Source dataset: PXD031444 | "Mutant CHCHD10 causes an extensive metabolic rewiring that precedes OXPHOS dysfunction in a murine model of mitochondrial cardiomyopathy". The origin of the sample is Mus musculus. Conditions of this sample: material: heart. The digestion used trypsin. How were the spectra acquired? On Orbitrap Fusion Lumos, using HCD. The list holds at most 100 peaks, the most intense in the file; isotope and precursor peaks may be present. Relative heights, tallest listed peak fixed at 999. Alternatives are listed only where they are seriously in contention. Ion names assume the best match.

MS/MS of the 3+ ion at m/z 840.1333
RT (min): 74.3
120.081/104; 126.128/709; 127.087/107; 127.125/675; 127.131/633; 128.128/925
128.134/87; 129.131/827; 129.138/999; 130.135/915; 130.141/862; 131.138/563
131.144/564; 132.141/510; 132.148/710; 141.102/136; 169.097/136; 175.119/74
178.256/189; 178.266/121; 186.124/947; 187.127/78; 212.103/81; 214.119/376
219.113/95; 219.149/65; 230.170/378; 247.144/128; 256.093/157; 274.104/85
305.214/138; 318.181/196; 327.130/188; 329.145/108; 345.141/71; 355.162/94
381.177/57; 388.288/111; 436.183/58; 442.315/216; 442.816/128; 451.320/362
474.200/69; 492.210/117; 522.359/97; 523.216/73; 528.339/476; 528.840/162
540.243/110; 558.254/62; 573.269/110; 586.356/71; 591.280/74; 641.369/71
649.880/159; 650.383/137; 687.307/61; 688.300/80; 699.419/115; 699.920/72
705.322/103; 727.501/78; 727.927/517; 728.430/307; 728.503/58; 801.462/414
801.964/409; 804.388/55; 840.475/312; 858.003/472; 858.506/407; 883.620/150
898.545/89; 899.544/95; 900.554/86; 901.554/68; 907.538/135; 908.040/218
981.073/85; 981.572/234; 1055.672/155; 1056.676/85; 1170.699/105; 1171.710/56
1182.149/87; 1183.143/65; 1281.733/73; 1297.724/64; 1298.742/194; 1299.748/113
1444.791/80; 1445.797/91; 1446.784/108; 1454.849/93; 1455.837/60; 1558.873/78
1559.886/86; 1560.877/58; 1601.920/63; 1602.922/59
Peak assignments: y1 = 451.320 | y2 = 883.620 | y2(2+) = 442.315 | y4 = 1055.672 | y4(2+) = 528.339 | y5 = 1170.699 | y6(2+) = 649.880 | y7(2+) = 699.419 | y8 = 1454.849 | y8(2+) = 727.927 | y9 = 1601.920 | y9(2+) = 801.462 | y10(2+) = 858.003 | y11(2+) = 907.538 | y12(2+) = 981.073 | b2 = 214.119 | b3 = 329.145 | b6 = 558.254 | b7 = 705.322 | b8 = 804.388 | y6-NH3 = 1281.733 | y6-NH3(2+) = 641.369 | b6-H2O = 540.243 | b7-H2O = 687.307 | b7-NH3 = 688.300 | a2 = 186.124 | int. AF = 219.113 | int. FV-CO = 219.149 | int. FV = 247.144 | int. DGT-H2O = 256.093 | int. DGT = 274.104 | int. AFV = 318.181 | int. DGTA = 345.141 | imm. F = 120.081 | tag ion = 305.214 | reporter = 126.128 | reporter = 127.125 | reporter = 127.131 | reporter = 128.128 | reporter = 128.134 | reporter = 129.131 | reporter = 129.138 | reporter = 130.135 | reporter = 130.141 | reporter = 131.138 | reporter = 131.144 | reporter = 132.141 | reporter = 132.148 | a2 13C = 187.127 | y2(2+) 13C = 442.816 | y4(2+) 13C = 528.840 | y6(2+) 13C = 650.383 | y7(2+) 13C = 699.920 | y8(2+) 13C = 728.430 | y9(2+) 13C = 801.964 | y10(2+) 13C = 858.506 | y11(2+) 13C = 908.040 | y4 13C = 1056.676 | y5 13C = 1171.710 | y9 13C = 1602.922
Plausible peptides:
  NVDGTAFVIFGVQDGDK[TMTpro]K[TMTpro] (confidence 0.99)
Mods: a TMTpro tag on K17 and a TMTpro tag on K18
Monoisotopic mass: 2517.3724 Da
Precursor mass error: +2.2 ppm
Matched intensity: 80%
Cleavages seen: 13 of 17
Protein match: Complement C3 (C3, P01027)
Taxon: Mus musculus
Neutral mass: 2517.378 Da